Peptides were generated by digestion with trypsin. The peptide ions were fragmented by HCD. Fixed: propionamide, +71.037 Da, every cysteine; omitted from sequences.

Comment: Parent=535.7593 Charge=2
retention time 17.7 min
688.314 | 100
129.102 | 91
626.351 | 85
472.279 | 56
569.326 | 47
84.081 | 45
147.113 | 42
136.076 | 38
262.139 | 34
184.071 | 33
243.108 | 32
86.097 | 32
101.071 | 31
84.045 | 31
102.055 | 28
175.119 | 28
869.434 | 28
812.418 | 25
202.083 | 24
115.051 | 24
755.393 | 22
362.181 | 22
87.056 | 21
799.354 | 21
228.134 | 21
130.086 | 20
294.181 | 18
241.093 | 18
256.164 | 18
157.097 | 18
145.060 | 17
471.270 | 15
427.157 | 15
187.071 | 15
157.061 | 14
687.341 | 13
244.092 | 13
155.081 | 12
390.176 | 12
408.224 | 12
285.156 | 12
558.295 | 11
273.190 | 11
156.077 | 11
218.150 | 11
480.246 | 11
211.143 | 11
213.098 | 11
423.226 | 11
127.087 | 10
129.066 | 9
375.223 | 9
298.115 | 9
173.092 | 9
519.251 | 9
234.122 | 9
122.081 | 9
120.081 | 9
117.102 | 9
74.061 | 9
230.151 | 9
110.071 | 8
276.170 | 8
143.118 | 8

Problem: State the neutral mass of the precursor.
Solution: 1069.504 Da, the result of (m/z minus 1.00728) times 2.

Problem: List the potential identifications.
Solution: GGSGGEGPPLDK
Confidence in the match: 99%
Also possible: none found

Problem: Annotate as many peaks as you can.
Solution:
* 84.045 = Imm-E-H2O
* 84.081 = Imm-K-NH3
* 86.097 = Imm-L/I
* 87.056 = a2
* 102.055 = Imm-E
* 115.051 = b2
* 129.102 = y1-H2O
* 130.086 = y1-NH3
* 147.113 = y1
* 184.071 = b3-H2O
* 202.083 = b3
* 241.093 = b4-H2O
* 244.092 = internal GGE
* 262.139 = y2
* 298.115 = b5-H2O
* 375.223 = y3
* 423.226 = internal PPLD
* 427.157 = b6-H2O
* 472.279 = y4
* 569.326 = y5
* 626.351 = y6
* 755.393 = y7
* 812.418 = y8
* 869.434 = y9

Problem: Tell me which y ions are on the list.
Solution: y1, y2, y3, y4, y5, y6, y7, y8 and y9.

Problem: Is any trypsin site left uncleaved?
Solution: No missed cleavages.

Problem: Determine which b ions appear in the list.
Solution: b2 and b3.